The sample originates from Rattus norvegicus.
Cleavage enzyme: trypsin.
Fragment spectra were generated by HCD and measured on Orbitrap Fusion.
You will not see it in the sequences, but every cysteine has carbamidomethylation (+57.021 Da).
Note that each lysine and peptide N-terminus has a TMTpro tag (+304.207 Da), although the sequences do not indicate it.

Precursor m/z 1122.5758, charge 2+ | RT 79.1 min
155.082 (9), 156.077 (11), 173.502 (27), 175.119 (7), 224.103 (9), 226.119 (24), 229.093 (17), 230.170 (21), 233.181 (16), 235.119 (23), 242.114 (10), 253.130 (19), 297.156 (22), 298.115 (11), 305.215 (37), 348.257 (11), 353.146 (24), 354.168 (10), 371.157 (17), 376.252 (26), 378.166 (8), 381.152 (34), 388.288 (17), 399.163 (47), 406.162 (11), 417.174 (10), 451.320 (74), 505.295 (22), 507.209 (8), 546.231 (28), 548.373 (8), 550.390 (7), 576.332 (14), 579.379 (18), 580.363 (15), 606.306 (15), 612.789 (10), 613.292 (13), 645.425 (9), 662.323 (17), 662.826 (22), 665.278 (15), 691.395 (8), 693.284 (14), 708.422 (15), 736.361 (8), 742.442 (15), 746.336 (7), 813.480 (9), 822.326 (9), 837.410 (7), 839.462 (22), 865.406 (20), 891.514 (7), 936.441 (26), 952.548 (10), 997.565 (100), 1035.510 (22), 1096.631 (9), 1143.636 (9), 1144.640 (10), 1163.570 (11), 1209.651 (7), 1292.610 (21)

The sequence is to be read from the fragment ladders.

Precursor m/z 1122.5758 at 2+ works out to 2243.137 Da neutral mass.

y series (read from the C-terminus; start 19.018, water plus a proton):
y1 451.320: +432.302 = K(+304.21)
y2 580.363: +129.043 = E
y3 708.422: +128.059 = Q
y4 839.462: +131.040 = M
y5 952.548: +113.086 = L/I
y7 1209.651: +257.103 = perhaps A + W, or C(+57.02) + P, or E + Q (order unknown)
Step from the last y ion to MH+: 1034.49 = a gap, left open

b series | from N-terminus | start H+ (1.007):
b1 376.252: +375.245 = A with the terminal +304.21
b2 505.295: +129.043 = E
b3 576.332: +71.037 = A
b4 736.361: +160.029 = C(+57.02)
b5 865.406: +129.045 = E
b6 936.441: +71.035 = A
b7 1035.510: +99.069 = V
b8 1163.570: +128.060 = Q
b9 1292.610: +129.040 = E

So the match is AEACEAVQEIMQEK, and its mass works out to 2243.142 Da. The ladders do not distinguish L from I.

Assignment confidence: 99%
Peaks accounted for:
y1	451.32
whole tag	305.22
b6	936.44
b1	376.25
b7	1035.51
b2	505.30
y4	839.46
b9	1292.61
b5	865.41
y3	708.42
y2	580.36
b3	576.33
b8	1163.57
a1	348.26
y5	952.55
b4	736.36
y3-NH3	691.40
a5	837.41
y7	1209.65